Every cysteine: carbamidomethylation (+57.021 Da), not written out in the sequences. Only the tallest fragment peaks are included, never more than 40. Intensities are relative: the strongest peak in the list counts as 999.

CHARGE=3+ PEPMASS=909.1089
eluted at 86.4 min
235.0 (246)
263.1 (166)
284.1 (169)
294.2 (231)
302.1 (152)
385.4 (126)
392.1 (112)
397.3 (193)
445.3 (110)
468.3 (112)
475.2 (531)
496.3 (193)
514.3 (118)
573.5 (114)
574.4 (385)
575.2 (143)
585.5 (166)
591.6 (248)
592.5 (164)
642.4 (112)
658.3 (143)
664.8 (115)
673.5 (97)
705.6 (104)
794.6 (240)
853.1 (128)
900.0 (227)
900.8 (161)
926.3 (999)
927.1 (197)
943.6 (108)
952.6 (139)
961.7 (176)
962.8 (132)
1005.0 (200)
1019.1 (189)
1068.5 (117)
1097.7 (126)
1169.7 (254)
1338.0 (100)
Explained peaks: 235.0 a2; 263.1 b2; 392.1 b3; 475.2 b4-H2O; 496.3 y4; 574.4 b5-H2O; 575.2 b5-H2O M+1; 585.5 y10^2 or y16^3; 926.3 y17^2; 943.6 y8; 952.6 y18-H2O^2; 961.7 y18^2; 1169.7 y10; 1338.0 y12
Proposed peptide: DFETVVLAPESEAPAPEDAFNAHLR, 90%
Elemental formula: C121H181N31O41 | Precursor error: +0.6 ppm | Intensity explained: 48% | Backbone bonds with an ion: 8 of 24 | Protein's organism: Methylorubrum extorquens

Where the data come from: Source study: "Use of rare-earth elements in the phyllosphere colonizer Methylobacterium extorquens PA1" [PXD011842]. The sample was obtained from Methylorubrum extorquens PA1. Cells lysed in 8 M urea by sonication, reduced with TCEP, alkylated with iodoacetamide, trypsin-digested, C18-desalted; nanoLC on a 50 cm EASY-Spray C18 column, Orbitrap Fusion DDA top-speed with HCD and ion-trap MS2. Sample conditions: strain: PA1; material: bacterial cells. Peptides were generated by digestion with trypsin. Instrument: Orbitrap Fusion (fragmentation by HCD). Low-resolution MS/MS; allow 0.5 m/z on fragment masses.